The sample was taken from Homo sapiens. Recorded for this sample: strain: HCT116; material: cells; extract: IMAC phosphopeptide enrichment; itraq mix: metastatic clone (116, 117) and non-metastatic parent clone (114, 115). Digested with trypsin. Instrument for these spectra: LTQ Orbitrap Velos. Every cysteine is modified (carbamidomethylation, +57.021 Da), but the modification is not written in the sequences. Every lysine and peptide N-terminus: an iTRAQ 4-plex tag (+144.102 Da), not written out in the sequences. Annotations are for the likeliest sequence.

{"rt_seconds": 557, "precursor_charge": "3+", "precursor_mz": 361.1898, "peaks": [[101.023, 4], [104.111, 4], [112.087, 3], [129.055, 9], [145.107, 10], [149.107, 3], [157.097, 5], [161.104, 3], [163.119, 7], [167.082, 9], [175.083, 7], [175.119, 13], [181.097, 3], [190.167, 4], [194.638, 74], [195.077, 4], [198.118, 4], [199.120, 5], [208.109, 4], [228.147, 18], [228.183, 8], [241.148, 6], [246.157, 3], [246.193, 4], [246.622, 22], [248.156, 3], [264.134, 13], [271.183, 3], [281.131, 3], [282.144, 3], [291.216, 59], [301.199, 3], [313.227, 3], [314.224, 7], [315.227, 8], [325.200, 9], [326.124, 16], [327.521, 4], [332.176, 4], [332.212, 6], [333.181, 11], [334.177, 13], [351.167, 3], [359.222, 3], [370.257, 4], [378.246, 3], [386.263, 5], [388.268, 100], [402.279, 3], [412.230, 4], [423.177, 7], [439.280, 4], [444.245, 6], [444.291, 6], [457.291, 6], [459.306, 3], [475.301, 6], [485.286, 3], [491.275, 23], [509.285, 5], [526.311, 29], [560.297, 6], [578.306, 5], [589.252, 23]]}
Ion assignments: 291.216 -> y1, 388.268 -> y2, 194.638 -> y2++, 475.301 -> y3, 326.124 -> b1, 423.177 -> b2, 370.257 -> y2-H2O, 457.291 -> y3-H2O, 325.200 -> b2-H3PO4, 509.285 -> b4-H3PO4, 589.252 -> b4-H2O, 264.134 -> int. PPS-H2O, 282.144 -> int. PPS
Leading candidate: T(ph)PPSSPK
Confidence: 0.98
Modifications: phosphorylation on T1 | Elemental formula: C39[13C]6H77N10[15N]2O16P | Precursor mass error: +1.4 ppm | Matched intensity: 49% | Neutral mass: 1080.548 Da